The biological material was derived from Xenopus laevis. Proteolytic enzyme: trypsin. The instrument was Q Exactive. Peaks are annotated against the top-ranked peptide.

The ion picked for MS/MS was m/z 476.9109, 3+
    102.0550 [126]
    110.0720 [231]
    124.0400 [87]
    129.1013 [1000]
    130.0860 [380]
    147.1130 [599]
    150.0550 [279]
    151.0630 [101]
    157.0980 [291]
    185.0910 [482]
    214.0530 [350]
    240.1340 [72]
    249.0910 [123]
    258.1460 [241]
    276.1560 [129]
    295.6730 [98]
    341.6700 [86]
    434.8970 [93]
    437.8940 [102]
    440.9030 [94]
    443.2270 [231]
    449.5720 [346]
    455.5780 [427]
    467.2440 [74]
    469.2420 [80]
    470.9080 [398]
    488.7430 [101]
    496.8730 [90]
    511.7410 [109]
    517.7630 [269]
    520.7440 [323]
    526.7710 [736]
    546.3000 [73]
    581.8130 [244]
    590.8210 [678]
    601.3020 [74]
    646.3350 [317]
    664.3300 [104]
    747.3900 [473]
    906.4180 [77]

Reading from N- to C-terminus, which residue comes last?
Lysine, K.

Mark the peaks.
147.1130 = y1, 276.1560 = y2, 646.3350 = y6, 747.3900 = y7, 526.7710 = y10 2+, 590.8210 = y11 2+, 664.3300 = y12 2+, 443.2270 = y12 3+, 249.0910 = b2, 341.6700 = b6 2+, 520.7440 = b10 2+, 129.1013 = y1-H2O, 130.0860 = y1-NH3, 258.1460 = y2-H2O, 469.2420 = y9-H2O 2+, 517.7630 = y10-H2O 2+, 581.8130 = y11-H2O 2+, 185.0910 = b2-CH4SO, 511.7410 = b10-H2O 2+, 455.5780 = precursor-CH4SO 3+, 470.9080 = precursor-H2O 3+, 102.0550 = imm. E, 110.0720 = imm. H

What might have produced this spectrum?
1. TM(+15.99)KPAHTEGAIEK	high, 99%